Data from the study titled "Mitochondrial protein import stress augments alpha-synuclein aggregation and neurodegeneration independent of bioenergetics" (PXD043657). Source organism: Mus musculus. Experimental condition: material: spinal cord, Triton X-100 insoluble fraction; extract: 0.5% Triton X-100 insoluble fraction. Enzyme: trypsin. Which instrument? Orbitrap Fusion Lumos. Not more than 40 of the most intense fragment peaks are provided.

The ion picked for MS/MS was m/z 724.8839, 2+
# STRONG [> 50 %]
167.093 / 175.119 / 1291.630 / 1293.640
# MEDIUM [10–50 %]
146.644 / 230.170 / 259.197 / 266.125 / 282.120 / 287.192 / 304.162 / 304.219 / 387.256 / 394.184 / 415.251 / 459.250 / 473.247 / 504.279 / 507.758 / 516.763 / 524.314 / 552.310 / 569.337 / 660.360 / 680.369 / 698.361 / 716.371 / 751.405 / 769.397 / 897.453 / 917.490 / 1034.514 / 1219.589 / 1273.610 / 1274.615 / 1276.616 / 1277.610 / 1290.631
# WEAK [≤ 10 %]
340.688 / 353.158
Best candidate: [+229.1629]-GQHQAH[+57.0215]SLER (good)
Modified residues: a TMT 6/10/11-plex tag on the N-terminus and carbamidomethylation on H6
Calculated mass: 1447.7483 Da
Precursor error: +3.4 ppm
Share of listed intensity explained: 63%
Bonds covered: 9 of 9
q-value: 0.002
From protein: Myelin proteolipid protein (Plp1, P60202)
Species: Mus musculus
Observed mass: 1447.753 Da
Fragment ions:
y1 +R	175.12
y2 +E	304.16
y4 +SL	504.28
y5 +H[+57.0215]	698.36
y6 +A	769.40
y7 +Q	897.45
y8 +H	1034.51
b1 +[+229.1629]-G	287.19
b2 +Q	415.25
b3 +H	552.31
b4 +Q	680.37
b5 +A	751.41
b6^2 +H[+57.0215]	473.25
b7^2 +S	516.76
b7-H2O^2	507.76
a1	259.20
a2	387.26
a3	524.31
prec-NH3^2	716.37
int QH	266.13
int H[+57.0215]S	282.12
int AH[+57.0215]S	353.16
int QHQ	394.18
intact tag	230.17